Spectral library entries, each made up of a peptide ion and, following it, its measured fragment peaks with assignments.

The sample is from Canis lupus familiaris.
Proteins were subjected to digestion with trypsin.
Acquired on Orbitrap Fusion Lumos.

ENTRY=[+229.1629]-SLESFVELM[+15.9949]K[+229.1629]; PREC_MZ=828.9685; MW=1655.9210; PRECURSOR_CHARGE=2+
mz  I  annotation
102.340  2
110.099  3
120.068  3
132.050  3
142.869  3
155.225  4
169.020  4
176.778  4
178.286  5
194.912  4
230.170  31  tag ion
238.256  4
248.181  4
273.213  6
281.412  4
317.202  10  b1
319.530  5
334.197  7
335.508  5
376.276  12  y1
381.425  4
402.291  5  a2
430.286  5  b2
459.313  10  y2-CH4SO
559.328  11  b3
632.516  5
646.363  7  b4
701.441  8  y4-CH4SO
765.430  6  y4
767.641  5
773.927  5
788.464  5
793.428  15  b5
796.969  10  precursor-CH4SO++
797.471  100
821.957  7
865.509  6
892.496  5  b6
1021.537  13  b7
1035.614  6
1135.632  9
1435.812  9
$$$$
How sure: almost certain